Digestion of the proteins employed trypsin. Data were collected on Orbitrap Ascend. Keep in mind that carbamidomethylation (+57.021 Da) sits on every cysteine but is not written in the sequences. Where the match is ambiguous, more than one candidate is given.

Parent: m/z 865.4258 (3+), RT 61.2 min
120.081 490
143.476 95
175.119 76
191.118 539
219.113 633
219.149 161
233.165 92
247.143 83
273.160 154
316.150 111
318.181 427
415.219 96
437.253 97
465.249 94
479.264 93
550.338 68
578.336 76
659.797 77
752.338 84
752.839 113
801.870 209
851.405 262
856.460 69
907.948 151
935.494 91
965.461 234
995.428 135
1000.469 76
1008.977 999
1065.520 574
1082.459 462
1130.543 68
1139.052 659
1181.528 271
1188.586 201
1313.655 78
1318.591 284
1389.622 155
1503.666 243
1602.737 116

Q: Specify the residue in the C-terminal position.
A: Arginine [R].

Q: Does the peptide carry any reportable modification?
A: No modification to report.

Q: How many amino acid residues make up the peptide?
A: It contains 23 residues.

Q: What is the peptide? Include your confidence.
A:
1. FAVFLSDIVVNAHVSGECETMLR | near certain, 99%

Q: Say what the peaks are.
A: 120.081 = Imm-F | 175.119 = y1+ | 191.118 = a2+ | 219.113 = b2+ | 219.149 = int. VF-CO | 247.143 = int. VF | 316.150 = int. LSD | 318.181 = b3+ | 415.219 = int. SDIV | 437.253 = a4+ | 465.249 = b4+ | 550.338 = a5+ | 578.336 = b5+ | 659.797 = y11++ | 752.338 = y13++ | 752.839 = y13++ M+1 | 801.870 = y14++ | 851.405 = y15++ | 907.948 = y16++ | 965.461 = y17++ | 995.428 = y8+ | 1000.469 = y18-NH3++ | 1008.977 = y18++ | 1065.520 = y19++ | 1082.459 = y9+ | 1130.543 = y20-NH3++ | 1139.052 = y20++ | 1181.528 = y10+ | 1188.586 = y21++ | 1318.591 = y11+ | 1389.622 = y12+ | 1503.666 = y13+ | 1602.737 = y14+

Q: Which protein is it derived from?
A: Condensin complex subunit capg-1 (capg-1, G5EFJ4), residues 802 to 824.

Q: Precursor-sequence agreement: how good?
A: Taking 865.4296 as the calculated m/z, the error equals -4.4 ppm.